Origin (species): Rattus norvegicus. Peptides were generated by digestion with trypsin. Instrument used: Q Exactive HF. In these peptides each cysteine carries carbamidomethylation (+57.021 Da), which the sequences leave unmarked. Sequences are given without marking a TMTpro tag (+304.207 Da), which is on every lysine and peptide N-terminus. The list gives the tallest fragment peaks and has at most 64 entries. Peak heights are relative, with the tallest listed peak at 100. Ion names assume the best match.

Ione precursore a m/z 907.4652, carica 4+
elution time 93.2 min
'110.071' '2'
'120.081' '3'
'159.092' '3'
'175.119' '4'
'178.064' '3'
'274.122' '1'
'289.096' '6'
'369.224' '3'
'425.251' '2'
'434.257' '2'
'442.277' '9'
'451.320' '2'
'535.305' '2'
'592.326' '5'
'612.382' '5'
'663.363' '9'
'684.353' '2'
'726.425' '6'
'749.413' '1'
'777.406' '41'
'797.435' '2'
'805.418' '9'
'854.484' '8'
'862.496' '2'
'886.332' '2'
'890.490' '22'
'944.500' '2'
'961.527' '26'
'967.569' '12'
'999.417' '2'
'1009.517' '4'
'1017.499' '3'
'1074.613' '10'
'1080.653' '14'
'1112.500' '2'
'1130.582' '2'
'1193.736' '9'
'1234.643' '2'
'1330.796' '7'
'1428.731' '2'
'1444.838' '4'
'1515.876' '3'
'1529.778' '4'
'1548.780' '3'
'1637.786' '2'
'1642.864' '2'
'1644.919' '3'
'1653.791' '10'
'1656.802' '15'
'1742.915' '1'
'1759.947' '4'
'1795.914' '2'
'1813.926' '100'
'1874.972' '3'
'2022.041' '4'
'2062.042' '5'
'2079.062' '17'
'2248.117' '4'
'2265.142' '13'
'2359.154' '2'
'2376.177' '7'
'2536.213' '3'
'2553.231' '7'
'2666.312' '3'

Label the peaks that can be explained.
110.071	imm. H
120.081	imm. F
159.092	imm. W
175.119	y1
274.122	internal IC
289.096	internal CQ
425.251	y4-NH3
434.257	b1
442.277	y4
535.305	b2
592.326	b3
612.382	y6
663.363	b4
726.425	y7
749.413	a5
777.406	b5
854.484	y8
862.496	a6
890.490	b6
944.500	b7-NH3
961.527	b7
967.569	y9
1074.613	b8
1080.653	y10
1193.736	y11
1234.643	b9
1330.796	y12
1444.838	y13
1515.876	y14
1548.780	b11
1644.919	y15
1742.915	y16-NH3
1759.947	y16
1813.926	parent++
1874.972	y17
2022.041	y18
2062.042	y19-NH3
2079.062	y19
2248.117	y20-NH3
2265.142	y20
2376.177	y21-NH3
2536.213	y22-NH3
2553.231	y22
2666.312	y23

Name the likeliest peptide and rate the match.
#1 ETGANLAICQWGFDDEANHLLLQNGLPAVR - 99%

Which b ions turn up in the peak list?
b1, b2, b3, b4, b5, b6, b7, b8, b9 and b11.